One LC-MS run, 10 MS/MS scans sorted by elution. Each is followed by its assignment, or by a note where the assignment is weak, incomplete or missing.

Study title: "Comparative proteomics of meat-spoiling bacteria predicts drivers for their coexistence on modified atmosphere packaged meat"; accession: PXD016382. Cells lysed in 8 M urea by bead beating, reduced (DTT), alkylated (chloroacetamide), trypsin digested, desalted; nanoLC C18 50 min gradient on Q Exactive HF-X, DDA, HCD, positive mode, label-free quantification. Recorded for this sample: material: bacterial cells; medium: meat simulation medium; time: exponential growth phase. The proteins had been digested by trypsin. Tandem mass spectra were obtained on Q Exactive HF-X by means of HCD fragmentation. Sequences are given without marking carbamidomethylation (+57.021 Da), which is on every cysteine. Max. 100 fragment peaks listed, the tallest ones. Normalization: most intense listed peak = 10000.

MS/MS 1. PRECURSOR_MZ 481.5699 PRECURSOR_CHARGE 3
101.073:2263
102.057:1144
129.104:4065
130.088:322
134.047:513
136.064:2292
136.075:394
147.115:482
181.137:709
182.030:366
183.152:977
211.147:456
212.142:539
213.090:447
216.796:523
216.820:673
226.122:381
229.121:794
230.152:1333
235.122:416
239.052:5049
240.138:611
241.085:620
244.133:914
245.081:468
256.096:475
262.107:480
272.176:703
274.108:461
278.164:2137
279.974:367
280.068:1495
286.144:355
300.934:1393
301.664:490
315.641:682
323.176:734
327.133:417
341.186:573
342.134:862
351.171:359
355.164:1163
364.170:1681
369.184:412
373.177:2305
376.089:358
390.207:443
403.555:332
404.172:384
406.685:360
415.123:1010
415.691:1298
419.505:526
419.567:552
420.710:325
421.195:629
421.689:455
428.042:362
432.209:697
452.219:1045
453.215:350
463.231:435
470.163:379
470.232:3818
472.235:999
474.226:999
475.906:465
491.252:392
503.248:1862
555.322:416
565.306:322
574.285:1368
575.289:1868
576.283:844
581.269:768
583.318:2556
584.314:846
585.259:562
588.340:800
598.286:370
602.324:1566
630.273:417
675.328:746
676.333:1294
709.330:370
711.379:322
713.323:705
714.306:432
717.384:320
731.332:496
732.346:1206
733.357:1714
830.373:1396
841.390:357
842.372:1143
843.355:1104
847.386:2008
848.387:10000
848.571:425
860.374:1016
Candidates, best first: no peptide assigned

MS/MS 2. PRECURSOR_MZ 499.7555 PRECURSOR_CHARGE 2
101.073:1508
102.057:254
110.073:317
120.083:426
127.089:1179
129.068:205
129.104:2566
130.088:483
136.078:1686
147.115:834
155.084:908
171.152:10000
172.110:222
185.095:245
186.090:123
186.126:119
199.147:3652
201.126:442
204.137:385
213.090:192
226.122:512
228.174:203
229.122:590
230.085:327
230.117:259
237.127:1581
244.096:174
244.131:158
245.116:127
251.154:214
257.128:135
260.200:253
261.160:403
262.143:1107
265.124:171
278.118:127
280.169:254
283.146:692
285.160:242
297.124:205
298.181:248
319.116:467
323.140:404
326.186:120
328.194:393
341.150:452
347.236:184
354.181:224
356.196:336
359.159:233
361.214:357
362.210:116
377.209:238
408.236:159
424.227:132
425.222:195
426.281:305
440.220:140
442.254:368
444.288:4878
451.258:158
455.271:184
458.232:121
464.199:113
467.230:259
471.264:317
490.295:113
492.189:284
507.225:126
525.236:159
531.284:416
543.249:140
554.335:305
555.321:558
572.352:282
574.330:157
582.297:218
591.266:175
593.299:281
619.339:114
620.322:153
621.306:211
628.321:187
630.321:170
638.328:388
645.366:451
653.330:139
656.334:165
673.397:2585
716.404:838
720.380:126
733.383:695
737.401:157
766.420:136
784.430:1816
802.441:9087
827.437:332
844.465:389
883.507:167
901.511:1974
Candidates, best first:
  TYNELTEK via the M+1 peak (fairly high)
Intensity explained: 13%
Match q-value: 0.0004
Ions assigned: imm. E = 102.057 | y1-H2O = 129.104 | y1-NH3 = 130.088 | imm. Y = 136.078 | y1 = 147.115 | a2 = 237.127 | b2 = 265.124 | y3 = 377.209 | y4 = 490.295 | y5 = 619.339 | y6 = 733.383

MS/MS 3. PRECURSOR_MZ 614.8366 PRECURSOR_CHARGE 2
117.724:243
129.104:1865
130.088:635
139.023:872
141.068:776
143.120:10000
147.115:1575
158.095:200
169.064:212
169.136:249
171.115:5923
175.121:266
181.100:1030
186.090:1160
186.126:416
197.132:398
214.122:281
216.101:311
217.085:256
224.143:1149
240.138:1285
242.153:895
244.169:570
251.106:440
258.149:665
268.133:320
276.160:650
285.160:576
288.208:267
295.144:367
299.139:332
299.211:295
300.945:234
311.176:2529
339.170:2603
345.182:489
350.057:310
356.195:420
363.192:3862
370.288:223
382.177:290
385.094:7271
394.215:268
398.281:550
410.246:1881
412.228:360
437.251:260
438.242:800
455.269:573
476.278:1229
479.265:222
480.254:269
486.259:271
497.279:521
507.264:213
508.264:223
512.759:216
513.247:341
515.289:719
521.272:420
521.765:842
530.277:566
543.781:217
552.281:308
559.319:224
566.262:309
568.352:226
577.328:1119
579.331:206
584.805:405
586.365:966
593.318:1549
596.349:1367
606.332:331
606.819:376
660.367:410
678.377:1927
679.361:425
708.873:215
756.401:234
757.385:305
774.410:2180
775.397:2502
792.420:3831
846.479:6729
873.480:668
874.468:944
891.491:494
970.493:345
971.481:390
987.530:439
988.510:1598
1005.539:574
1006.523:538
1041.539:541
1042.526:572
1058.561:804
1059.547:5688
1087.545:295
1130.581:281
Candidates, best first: no peptide assigned

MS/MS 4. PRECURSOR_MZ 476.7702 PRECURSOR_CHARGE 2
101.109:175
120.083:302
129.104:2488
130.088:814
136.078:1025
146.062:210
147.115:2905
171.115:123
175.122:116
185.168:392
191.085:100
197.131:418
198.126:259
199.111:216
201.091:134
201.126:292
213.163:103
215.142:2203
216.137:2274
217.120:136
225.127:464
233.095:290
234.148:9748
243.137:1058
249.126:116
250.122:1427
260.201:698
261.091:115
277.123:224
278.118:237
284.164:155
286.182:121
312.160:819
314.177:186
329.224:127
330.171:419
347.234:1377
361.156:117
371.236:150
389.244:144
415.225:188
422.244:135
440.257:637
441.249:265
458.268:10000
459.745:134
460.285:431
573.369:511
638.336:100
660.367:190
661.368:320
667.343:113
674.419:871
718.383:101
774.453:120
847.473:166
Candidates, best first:
  NYTLAELK via the M+1 peak (high)
Intensity explained: 27%
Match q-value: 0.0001
Ions assigned: imm. K = 101.109 | y1-H2O = 129.104 | y1-NH3 = 130.088 | imm. Y = 136.078 | y1 = 147.115 | a2 = 250.122 | y2 = 260.201 | b2-NH3 = 261.091 | b2 = 278.118 | int TLA = 286.182 | int LAE = 314.177 | b3-H2O = 361.156 | y3-H2O = 371.236 | y3 = 389.244 | int TLAE = 415.225 | y4 = 460.285 | y5 = 573.369 | y6 = 674.419

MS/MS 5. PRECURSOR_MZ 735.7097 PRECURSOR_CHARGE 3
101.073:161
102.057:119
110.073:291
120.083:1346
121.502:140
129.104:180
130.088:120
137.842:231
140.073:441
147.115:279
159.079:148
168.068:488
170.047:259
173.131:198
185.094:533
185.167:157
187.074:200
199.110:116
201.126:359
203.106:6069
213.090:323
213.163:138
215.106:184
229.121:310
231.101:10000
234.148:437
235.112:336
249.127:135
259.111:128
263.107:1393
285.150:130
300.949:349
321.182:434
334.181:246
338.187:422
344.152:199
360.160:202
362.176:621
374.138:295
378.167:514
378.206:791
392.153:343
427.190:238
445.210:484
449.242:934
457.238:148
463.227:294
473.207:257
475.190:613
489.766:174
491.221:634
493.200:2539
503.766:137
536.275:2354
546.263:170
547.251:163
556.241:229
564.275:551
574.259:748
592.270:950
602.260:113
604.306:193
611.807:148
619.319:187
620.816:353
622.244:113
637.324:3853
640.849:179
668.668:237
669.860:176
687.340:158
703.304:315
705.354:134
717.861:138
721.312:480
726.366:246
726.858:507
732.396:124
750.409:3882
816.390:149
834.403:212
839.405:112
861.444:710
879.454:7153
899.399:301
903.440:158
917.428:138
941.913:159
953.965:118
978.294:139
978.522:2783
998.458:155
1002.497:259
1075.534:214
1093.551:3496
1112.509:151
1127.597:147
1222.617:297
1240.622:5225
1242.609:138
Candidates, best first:
  ISPTAQIMIHNVSSGASGDYR via the M+1 peak (very low)
  QTKQRLESEFEESITHDK (very low)
More than one sequence is compatible with the scan.
Ions assigned under the best match: imm. Q = 101.073 | imm. H = 110.073 | a2 = 173.131 | b2 = 201.126 | y2 = 338.187 | y10-NH3^2 = 491.221 | y4-NH3 = 493.200 | y19^3 = 668.668 | y9 = 899.399 | y17^2 = 903.440 | y18^2 = 953.965 | y10 = 998.458 | y19^2 = 1002.497 | y11 = 1112.509

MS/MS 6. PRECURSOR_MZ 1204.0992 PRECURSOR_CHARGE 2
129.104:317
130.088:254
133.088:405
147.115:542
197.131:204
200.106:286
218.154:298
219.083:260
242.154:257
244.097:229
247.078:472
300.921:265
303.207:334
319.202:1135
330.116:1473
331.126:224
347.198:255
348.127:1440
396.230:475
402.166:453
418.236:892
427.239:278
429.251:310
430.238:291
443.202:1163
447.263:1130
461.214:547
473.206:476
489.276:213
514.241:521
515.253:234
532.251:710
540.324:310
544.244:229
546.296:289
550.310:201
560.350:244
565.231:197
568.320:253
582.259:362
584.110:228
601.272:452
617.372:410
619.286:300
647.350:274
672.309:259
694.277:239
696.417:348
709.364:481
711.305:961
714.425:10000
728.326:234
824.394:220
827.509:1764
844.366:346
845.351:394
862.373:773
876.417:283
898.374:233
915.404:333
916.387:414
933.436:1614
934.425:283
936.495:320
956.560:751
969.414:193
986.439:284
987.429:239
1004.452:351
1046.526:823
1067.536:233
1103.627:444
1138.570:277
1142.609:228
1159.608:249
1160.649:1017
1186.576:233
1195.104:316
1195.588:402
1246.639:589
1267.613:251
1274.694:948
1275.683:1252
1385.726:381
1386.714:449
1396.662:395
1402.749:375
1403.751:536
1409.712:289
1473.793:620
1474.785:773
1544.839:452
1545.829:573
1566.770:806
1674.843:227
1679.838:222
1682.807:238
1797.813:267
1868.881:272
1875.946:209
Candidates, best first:
  DMTIASNEAAQN[+0.9840]GFELPGLQTAK (fairly high)
Intensity explained: 65%
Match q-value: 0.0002
Ions assigned: y1-H2O = 129.104 | y1-NH3 = 130.088 | y1 = 147.115 | int AQ = 200.106 | y2 = 218.154 | a2 = 219.083 | int LQ = 242.154 | int NE = 244.097 | b2 = 247.078 | y3 = 319.202 | b3-H2O = 330.116 | b3 = 348.127 | int PGLQ = 396.230 | int ASNE = 402.166 | y4-H2O = 429.251 | y4-NH3 = 430.238 | b4-H2O = 443.202 | y4 = 447.263 | b4 = 461.214 | b5-H2O = 514.241 | b5 = 532.251 | y5 = 560.350 | int PGLQTA = 568.320 | b6-H2O = 601.272 | y6 = 617.372 | b6 = 619.286 | y7-H2O = 696.417 | y7 = 714.425 | y8 = 827.509 | b8-H2O = 844.366 | b8-NH3 = 845.351 | b8 = 862.373 | b9-H2O = 915.404 | b9-NH3 = 916.387 | y9 = 956.560 | b10-H2O = 986.439 | b10-NH3 = 987.429 | b10 = 1004.452 | y10 = 1103.627 | y11 = 1160.649 | parent-NH3^2 = 1195.588 | y12 = 1275.683 | y13-H2O = 1385.726 | y13-NH3 = 1386.714 | y13 = 1403.751 | y14 = 1474.785 | y15 = 1545.829 | y18 = 1875.946

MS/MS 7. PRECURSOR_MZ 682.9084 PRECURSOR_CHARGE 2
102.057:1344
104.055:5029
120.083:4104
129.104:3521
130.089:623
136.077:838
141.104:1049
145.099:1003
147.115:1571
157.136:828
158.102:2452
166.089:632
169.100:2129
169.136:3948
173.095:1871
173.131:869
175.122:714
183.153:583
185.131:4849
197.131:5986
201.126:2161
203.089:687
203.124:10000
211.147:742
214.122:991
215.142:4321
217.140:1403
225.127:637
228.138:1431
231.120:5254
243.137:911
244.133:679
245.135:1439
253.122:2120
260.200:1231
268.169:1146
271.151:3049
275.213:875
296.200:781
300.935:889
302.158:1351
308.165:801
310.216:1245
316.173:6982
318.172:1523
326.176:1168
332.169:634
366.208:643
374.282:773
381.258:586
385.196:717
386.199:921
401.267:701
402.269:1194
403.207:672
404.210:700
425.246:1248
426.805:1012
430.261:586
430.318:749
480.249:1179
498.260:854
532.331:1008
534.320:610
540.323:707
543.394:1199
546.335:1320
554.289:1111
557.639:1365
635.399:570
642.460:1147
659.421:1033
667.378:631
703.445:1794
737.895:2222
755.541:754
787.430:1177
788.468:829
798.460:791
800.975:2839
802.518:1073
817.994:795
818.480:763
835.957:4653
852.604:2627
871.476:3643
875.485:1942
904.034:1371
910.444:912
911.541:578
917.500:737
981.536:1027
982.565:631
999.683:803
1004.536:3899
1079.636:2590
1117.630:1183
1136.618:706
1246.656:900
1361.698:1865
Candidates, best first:
  TAIPALYAIYLR (fairly high)
Intensity explained: 7%
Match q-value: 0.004
Termini: one end was not made by the enzyme
Ions assigned: imm. Y = 136.077 | a2 = 145.099 | b2 = 173.095 | y1 = 175.122 | b3-H2O = 268.169 | y9^2 = 540.323 | y5 = 635.399 | y6 = 798.460 | y7 = 911.541 | y8 = 982.565 | y9 = 1079.636

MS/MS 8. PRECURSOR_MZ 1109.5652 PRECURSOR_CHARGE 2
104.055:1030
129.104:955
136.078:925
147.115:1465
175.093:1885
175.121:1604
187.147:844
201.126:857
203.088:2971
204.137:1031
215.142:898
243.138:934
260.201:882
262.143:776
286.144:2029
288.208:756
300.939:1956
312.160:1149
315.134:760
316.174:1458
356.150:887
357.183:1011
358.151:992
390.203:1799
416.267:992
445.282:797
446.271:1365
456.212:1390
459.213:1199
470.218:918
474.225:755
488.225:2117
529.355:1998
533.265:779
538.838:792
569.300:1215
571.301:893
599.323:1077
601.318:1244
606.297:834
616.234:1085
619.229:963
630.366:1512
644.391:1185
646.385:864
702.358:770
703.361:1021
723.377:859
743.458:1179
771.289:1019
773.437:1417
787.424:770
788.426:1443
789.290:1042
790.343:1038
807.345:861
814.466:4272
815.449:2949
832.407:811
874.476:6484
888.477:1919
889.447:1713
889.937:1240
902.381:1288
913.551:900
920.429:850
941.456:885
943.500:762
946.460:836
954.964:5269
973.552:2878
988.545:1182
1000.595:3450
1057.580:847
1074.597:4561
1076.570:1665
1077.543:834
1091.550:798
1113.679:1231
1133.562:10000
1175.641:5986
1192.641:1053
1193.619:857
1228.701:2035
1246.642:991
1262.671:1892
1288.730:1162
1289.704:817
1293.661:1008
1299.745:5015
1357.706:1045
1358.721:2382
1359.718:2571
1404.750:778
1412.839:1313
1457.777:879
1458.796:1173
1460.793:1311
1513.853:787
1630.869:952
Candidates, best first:
  DTLEFTTFSVDSEVTVADIK via the M+1 peak (fairly high)
Intensity explained: 12%
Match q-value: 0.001
Ions assigned: y1-H2O = 129.104 | y1 = 147.115 | y2 = 260.201 | b3-H2O = 312.160 | y4 = 446.271 | b4 = 459.213 | b5 = 606.297 | y6 = 646.385 | y10 = 1076.570 | y11 = 1175.641 | y12 = 1262.671

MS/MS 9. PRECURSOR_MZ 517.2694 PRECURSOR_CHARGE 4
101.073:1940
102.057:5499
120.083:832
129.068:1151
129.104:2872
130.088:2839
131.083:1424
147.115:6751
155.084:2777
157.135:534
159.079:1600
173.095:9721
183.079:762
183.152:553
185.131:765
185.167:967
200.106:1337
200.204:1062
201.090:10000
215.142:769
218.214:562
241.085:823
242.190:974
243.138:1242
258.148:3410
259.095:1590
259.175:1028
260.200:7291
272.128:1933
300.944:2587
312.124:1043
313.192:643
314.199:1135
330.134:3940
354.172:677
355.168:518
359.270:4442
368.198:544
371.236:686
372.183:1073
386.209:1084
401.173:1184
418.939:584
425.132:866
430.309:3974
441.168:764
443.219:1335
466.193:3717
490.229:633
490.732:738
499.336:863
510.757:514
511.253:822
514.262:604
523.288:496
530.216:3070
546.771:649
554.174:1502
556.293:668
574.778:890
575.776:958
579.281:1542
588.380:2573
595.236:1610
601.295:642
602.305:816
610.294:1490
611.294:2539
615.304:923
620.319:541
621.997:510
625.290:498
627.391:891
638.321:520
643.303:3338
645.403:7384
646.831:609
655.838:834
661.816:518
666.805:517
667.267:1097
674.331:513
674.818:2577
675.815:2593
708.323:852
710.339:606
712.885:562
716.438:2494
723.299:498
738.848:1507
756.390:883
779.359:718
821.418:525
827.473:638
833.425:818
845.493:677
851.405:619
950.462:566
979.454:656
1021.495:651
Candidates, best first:
  AEAEEILAQLEEAGASAVIK with an aluminium ion in place of three protons (+23.958 Da) (unlocalised) (fairly high)
Ions assigned: imm. Q = 101.073 | imm. E = 102.057 | int AG = 129.068 | y1-H2O = 129.104 | y1-NH3 = 130.088 | int AS-CO = 131.083 | y1 = 147.115 | int LA-CO = 157.135 | int AS = 159.079 | a2 = 173.095 | b2-H2O = 183.079 | int LA = 185.131 | int AQ = 200.106 | b2 = 201.090 | int EI-CO = 215.142 | int EE-H2O = 241.085 | y2-H2O = 242.190 | int EI = 243.138 | int SAV = 258.148 | int EE = 259.095 | y5^2 = 259.175 | y2 = 260.200 | b3 = 272.128 | int EAE-H2O = 312.124 | int LAQ = 313.192 | y7-H2O^2 = 314.199 | int EAE = 330.134 | int EEI-H2O = 354.172 | y3 = 359.270 | int SAVI = 371.236 | int EEI = 372.183 | b4 = 401.173 | y4 = 430.309 | int AEEI = 443.219 | int AQLE[+23.9581] = 466.193 | y5-H2O = 499.336 | b5 = 530.216 | y11^2 = 556.293 | y6 = 588.380 | a6 = 615.304 | y12^2 = 620.319 | b6-H2O = 625.290 | y7-H2O = 627.391 | b6 = 643.303 | y7 = 645.403 | y13-H2O^2 = 646.831 | y13^2 = 655.838 | y8 = 716.438 | b7 = 756.390 | y9-H2O = 827.473 | y9 = 845.493

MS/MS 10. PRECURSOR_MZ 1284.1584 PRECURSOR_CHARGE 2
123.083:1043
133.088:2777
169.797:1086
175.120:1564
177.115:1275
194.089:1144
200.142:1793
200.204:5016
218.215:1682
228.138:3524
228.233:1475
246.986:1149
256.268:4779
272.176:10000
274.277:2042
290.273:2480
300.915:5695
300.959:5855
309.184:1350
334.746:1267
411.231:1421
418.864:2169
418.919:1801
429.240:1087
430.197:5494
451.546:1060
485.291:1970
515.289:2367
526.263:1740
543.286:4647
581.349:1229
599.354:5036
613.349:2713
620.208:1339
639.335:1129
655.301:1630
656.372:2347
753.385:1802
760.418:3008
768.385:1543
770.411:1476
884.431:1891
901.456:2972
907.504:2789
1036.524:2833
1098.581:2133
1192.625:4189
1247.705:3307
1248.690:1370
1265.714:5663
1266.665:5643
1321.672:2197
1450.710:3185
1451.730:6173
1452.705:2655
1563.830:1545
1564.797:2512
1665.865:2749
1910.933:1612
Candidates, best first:
  NISDILNMTIEEGVEFFQNVPR via the M+2 peak (high)
Intensity explained: 43%
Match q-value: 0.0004
Ions assigned: y1 = 175.120 | a2 = 200.142 | b2 = 228.138 | y2 = 272.176 | int ISDI = 429.240 | b4 = 430.197 | y4 = 485.291 | a5 = 515.289 | b5-NH3 = 526.263 | b5 = 543.286 | y5 = 613.349 | b6-NH3 = 639.335 | b6 = 656.372 | b7-NH3 = 753.385 | y6 = 760.418 | b7 = 770.411 | b8-NH3 = 884.431 | b8 = 901.456 | y7 = 907.504 | y8 = 1036.524 | b10-NH3 = 1098.581 | y10 = 1192.625 | y11 = 1321.672 | y12 = 1450.710